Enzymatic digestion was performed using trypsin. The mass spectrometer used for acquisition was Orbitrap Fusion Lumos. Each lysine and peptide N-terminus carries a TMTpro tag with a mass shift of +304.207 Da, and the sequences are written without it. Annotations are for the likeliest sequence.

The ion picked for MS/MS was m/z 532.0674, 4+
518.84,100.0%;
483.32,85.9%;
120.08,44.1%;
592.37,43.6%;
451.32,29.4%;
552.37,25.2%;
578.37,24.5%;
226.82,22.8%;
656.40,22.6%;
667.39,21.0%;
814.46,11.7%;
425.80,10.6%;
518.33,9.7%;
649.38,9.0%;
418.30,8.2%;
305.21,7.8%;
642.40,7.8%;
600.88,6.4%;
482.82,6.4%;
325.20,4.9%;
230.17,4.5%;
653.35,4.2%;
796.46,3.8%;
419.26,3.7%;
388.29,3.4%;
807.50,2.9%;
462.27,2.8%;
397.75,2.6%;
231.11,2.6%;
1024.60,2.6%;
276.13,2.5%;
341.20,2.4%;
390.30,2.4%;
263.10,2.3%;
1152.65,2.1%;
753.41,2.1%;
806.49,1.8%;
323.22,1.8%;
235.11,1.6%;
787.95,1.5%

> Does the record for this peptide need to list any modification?
No, there is none to report.

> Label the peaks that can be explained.
451.32 is y1 +K, 552.37 is y2 +T, 667.39 is y3 +D, 814.46 is y4 +F, 418.30 is b1 +L, 425.80 is b2^2+ +K, 483.32 is b3^2+ +D, 518.84 is b4^2+ +A, 592.37 is b5^2+ +F, 656.40 is b6^2+ +Q, 649.38 is y3-H2O, 325.20 is y3-H2O^2+, 796.46 is y4-H2O, 390.30 is a1, 235.11 is int(FD-CO), 263.10 is int(FD), 276.13 is int(FQ), 120.08 is F immonium, 305.21 is cleaved tag

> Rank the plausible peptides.
LKDAFQFDTK
Assignment confidence: 99%
Alternative assignments: none in contention